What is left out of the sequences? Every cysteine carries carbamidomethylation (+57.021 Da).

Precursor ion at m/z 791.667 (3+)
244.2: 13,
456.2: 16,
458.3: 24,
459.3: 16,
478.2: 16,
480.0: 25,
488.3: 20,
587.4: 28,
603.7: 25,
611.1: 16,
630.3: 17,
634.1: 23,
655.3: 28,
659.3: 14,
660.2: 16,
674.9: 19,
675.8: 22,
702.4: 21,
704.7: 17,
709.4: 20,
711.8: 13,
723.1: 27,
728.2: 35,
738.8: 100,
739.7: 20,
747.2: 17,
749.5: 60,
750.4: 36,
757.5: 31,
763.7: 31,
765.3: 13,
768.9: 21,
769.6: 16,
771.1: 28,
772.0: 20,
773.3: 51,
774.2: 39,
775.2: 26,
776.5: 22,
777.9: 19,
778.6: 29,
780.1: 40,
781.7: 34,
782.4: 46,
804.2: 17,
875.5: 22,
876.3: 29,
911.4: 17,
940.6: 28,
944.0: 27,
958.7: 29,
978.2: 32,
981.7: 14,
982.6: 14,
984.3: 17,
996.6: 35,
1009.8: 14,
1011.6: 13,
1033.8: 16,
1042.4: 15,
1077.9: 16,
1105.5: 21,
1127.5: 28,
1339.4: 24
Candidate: AEASEGSNEGTSDDFSSDEPTIK, 90%
Chemical formula: C95H145N25O46; Intensity explained: 16%; Cleavages seen: 7 of 22; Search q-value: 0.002; Source protein: Endoplasmin homolog (KP509_32G055000, A0A8T2QTH4); Residues: 788-810; Protein's organism: Ceratopteris richardii
Labelled peaks: 458.3 y4, 587.4 y5, 702.4 y6, 876.3 y8, 488.3 b5, 875.5 b9, 675.8 b14^2+, 749.5 b15^2+, 958.7 b19^2+

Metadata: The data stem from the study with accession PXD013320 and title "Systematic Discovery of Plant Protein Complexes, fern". Sample: Ceratopteris richardii. Conditions of this sample: run type: fraction series; material: frond extract; extract: native extract, size exclusion chromatography. Enzyme: trypsin. Instrument: Orbitrap Fusion. Fragment m/z values are accurate only to about 0.5.